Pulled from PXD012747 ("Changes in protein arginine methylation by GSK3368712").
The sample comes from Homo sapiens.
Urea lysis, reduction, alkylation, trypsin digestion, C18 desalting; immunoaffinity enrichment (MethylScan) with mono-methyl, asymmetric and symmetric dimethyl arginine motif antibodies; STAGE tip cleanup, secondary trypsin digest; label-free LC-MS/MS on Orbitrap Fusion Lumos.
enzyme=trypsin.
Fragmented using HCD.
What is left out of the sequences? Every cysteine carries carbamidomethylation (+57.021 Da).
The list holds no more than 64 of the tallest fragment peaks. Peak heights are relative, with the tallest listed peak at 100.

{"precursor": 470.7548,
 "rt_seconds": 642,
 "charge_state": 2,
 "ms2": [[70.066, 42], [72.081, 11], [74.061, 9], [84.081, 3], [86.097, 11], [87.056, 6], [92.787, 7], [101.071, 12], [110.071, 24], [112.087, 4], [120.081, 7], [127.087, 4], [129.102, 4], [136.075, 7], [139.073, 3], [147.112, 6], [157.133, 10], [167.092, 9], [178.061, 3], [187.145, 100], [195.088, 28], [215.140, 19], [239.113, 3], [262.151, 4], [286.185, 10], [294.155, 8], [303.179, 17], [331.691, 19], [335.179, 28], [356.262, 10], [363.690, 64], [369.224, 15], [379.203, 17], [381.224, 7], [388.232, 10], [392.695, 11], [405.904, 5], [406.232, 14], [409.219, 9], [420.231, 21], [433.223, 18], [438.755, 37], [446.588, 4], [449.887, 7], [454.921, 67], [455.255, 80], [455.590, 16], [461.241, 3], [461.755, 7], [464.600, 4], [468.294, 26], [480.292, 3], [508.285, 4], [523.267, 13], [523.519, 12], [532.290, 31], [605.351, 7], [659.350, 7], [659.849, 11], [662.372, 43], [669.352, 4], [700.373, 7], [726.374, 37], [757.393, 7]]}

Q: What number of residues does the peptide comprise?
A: 8 residues in total.

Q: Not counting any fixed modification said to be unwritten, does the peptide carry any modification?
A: Yes, the peptide carries oxidation on M6 and methylation on R8.

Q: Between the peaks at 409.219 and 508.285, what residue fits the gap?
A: The gap comes to 99.066. The residue that fits is valine (V), residue mass 99.068.

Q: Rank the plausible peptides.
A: TLGHVM(+15.99)PR(+14.02), 0.99

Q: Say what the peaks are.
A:
70.066: immonium P
72.081: immonium V
74.061: a1
86.097: immonium L/I
110.071: immonium H
167.092: GH-CO internal
187.145: a2
195.088: GH internal
215.140: b2
286.185: y2
294.155: GHV internal
303.179: y5-CH4SO^2
331.691: y6-CH4SO^2
335.179: y5^2
363.690: y6^2
369.224: y3-CH4SO
381.224: a4
388.232: y7-CH4SO^2
409.219: b4
420.231: y7^2
433.223: y3
438.755: precursor-CH4SO^2
461.755: precursor-H2O^2
468.294: y4-CH4SO
480.292: a5
508.285: b5
532.290: y4
605.351: y5-CH4SO
662.372: y6-CH4SO
669.352: y5
726.374: y6

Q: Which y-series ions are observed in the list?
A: y2, y3, y4, y5, y6 and y7.

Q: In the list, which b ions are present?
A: b2, b4 and b5.